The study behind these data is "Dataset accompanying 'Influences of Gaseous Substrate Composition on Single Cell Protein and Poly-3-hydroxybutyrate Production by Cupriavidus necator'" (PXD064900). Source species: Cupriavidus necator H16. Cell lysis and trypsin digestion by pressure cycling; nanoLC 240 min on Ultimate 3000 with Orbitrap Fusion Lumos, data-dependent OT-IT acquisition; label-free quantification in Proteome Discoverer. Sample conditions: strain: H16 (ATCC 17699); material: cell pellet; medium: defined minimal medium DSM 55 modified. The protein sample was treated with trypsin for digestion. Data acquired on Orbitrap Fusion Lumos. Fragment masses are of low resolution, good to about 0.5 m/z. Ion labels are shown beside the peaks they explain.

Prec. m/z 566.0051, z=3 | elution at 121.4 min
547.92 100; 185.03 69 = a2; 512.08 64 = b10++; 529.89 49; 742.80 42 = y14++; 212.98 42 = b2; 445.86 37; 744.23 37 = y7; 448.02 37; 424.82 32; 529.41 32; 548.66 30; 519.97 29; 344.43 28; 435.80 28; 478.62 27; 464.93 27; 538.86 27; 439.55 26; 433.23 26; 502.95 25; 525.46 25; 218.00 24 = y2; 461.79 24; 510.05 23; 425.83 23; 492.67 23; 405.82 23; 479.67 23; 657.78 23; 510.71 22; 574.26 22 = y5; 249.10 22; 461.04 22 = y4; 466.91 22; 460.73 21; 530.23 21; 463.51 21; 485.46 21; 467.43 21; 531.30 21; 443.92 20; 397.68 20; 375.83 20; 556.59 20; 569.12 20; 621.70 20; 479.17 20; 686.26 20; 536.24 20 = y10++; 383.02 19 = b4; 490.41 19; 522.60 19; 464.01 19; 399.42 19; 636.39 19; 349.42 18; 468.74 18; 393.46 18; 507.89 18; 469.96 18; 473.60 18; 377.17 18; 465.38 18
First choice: LVAVLEKAQAVLDQAK
Confidence: 0.98
Modified residues: none
Formula: C76H134N20O23
Explained intensity: 21%
Source protein: Ribosome-binding ATPase YchF (ychF, Q0K6G9)
Position in protein: 161-176
Species: Cupriavidus necator
Residues whose order the peaks leave open: L1-V2, A3-V4, L5-E6, K7-Q9, D13-Q14, A15-K16